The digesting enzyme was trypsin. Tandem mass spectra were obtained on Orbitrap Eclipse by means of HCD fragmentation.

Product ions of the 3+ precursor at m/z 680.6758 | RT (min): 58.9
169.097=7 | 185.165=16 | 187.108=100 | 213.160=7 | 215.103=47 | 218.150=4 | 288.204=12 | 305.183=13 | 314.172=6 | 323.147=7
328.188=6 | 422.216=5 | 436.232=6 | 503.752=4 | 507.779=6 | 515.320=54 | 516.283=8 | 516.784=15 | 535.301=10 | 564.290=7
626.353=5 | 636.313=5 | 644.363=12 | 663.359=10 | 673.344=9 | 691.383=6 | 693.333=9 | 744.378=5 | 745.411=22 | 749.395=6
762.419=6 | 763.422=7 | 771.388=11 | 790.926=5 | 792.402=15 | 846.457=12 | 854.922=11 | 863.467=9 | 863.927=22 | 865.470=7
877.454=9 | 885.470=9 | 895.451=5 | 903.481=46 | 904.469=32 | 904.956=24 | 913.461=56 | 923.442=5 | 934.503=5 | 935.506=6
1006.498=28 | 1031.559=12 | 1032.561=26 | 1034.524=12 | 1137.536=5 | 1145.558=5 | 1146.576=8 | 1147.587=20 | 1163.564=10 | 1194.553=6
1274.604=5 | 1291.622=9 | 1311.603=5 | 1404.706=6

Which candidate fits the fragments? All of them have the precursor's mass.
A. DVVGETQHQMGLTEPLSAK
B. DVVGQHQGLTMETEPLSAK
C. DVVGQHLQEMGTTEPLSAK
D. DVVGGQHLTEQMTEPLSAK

Option C. Matched fragment ions of the b and y series: 9 for A, 12 for B, 23 for C and 10 for D.

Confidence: firm, 99%
Ion assignments: 218.150 -> y2, 305.183 -> y3, 515.320 -> y5, 644.363 -> y6, 745.411 -> y7, 846.457 -> y8, 903.481 -> y9, 1034.524 -> y10, 1163.564 -> y11, 1291.622 -> y12, 1404.706 -> y13, 771.388 -> y14^2, 863.927 -> y16^2, 913.461 -> y17^2, 215.103 -> b2, 314.172 -> b3, 636.313 -> b6, 749.395 -> b7, 877.454 -> b8, 1006.498 -> b9, 503.752 -> b9^2, 1137.536 -> b10, 1194.553 -> b11, 626.353 -> y6-H2O, 885.470 -> y9-H2O, 1145.558 -> y11-H2O, 1274.604 -> y12-NH3, 854.922 -> y16-H2O^2, 904.956 -> y17-NH3^2, 187.108 -> a2, 323.147 -> GQH internal, 422.216 -> VGQH internal, 436.232 -> GQHL internal